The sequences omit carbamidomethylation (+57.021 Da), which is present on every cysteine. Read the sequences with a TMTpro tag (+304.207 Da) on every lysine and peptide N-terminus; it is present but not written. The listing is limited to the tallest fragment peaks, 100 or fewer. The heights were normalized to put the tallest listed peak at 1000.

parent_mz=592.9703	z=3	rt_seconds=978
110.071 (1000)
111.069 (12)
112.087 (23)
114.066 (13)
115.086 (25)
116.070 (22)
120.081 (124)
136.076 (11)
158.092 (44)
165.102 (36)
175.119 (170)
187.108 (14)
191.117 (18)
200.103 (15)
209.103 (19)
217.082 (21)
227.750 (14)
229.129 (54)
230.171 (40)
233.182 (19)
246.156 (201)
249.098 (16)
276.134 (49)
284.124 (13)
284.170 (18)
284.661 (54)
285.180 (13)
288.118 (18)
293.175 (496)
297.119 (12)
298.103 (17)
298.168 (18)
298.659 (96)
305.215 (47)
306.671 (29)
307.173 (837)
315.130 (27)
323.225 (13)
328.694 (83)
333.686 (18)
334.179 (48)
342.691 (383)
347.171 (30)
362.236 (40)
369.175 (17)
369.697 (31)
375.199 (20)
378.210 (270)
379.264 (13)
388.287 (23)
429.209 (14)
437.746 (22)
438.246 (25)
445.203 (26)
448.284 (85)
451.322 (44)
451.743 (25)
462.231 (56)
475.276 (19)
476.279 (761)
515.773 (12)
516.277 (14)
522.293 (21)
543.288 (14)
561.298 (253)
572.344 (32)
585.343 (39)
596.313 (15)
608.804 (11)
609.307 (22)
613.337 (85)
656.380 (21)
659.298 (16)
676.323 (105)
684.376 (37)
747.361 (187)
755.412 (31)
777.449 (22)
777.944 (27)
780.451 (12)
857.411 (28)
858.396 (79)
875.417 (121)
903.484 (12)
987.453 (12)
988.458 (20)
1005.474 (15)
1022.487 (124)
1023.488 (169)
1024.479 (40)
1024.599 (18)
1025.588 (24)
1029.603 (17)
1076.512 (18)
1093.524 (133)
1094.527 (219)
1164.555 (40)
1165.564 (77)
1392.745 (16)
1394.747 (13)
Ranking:
1. GNHAAFQADVSEAR, 99%
Modified residues: only the fixed ones
Elemental formula: C69[13C]7H118N22[15N]2O25
Mass error: +0.9 ppm
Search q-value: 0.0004
Protein's organism: Homo sapiens
Observed mass: 1775.889 Da
Order not fixed by the main ion series: none
Peak identities: 110.071 [imm H]; 112.087 [imm R-NH3]; 120.081 [imm F]; 158.092 [y1-NH3+]; 175.119 [y1+]; 187.108 [internal VS]; 200.103 [internal QA]; 209.103 [internal HA]; 217.082 [internal SE]; 229.129 [y2-NH3+]; 246.156 [y2+]; 276.134 [internal FQ]; 288.118 [internal SEA]; 298.168 [b3-H2O++]; 298.659 [b3-NH3++]; 305.215 [cleaved tag]; 307.173 [b3++]; 315.130 [internal QAD]; 333.686 [b4-H2O++]; 334.179 [b4-NH3++]; 342.691 [b4++]; 347.171 [internal AFQ]; 362.236 [b1+]; 369.697 [b5-NH3++]; 375.199 [y3+]; 378.210 [b5++]; 429.209 [y8-H2O++]; 445.203 [y4-NH3+]; 448.284 [a2+]; 451.743 [b6++]; 462.231 [y4+]; 476.279 [b2+]; 515.773 [b7++]; 516.277 [b7++ isotope]; 543.288 [y5-H2O+]; 561.298 [y5+]; 585.343 [a3+]; 596.313 [b3-NH3+]; 608.804 [b9++]; 613.337 [b3+]; 656.380 [a4+]; 659.298 [y6-NH3+]; 676.323 [y6+]; 684.376 [b4+]; 747.361 [y7+]; 755.412 [b5+]; 857.411 [y8-H2O+]; 858.396 [y8-NH3+]; 875.417 [y8+]; 1022.487 [y9+]; 1093.524 [y10+]; 1164.555 [y11+]

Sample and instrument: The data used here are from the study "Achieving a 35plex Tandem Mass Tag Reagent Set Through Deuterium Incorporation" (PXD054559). Taxonomy: Homo sapiens. Proteolysis was carried out with trypsin. Fragmentation method: HCD.